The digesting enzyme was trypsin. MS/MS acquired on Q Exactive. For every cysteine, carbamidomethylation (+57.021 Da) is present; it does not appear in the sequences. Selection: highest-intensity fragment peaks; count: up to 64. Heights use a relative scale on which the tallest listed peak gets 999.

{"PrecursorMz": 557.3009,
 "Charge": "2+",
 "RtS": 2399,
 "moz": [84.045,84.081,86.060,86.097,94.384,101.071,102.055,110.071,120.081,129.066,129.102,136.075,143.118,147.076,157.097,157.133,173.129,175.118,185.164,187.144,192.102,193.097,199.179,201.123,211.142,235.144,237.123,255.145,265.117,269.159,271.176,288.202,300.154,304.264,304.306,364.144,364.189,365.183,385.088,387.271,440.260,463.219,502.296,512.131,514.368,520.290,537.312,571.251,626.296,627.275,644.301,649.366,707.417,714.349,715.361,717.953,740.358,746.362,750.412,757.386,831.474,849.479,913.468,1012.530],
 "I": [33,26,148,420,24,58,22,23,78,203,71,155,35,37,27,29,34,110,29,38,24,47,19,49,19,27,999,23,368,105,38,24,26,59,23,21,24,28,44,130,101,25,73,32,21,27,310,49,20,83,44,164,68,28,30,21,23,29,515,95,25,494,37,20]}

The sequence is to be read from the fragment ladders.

Precursor: m/z 557.3009; charge: 2+; neutral mass: 1112.587 Da.

y series | from C-terminus | start H2O + H+ (19.018):
y1 175.118: +156.100 = R
y2 288.202: +113.084 = L/I
y3 387.271: +99.069 = V
y4 502.296: +115.025 = D
y5 649.366: +147.070 = F
y6 750.412: +101.046 = T
y7 849.479: +99.067 = V
Step from the final y ion to the whole peptide (MH+): 264.12 = a gap, perhaps T + Y

b ions: N-terminus first, starting mass one proton (1.007):
b2 265.117: +264.110 = a gap, perhaps T + Y
b3 364.189: +99.072 = V

Partial sequence: [264.110 Da]VTFDVLR. Each L may be isoleucine.

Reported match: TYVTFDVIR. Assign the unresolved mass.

Gap 264.110 -> TY (264.111)
Its calculated mass is 1112.587 Da, and the precursor gives 1112.587.

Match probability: 0.99
Marked peaks: 175.118 y1+ | 288.202 y2+ | 387.271 y3+ | 502.296 y4+ | 649.366 y5+ | 750.412 y6+ | 849.479 y7+ | 265.117 b2+ | 364.189 b3+ | 271.176 y2-NH3+ | 831.474 y7-H2O+ | 237.123 a2+ | 173.129 internal VT-CO | 201.123 internal VT | 463.219 internal VTFD | 86.097 imm. L/I | 120.081 imm. F | 136.075 imm. Y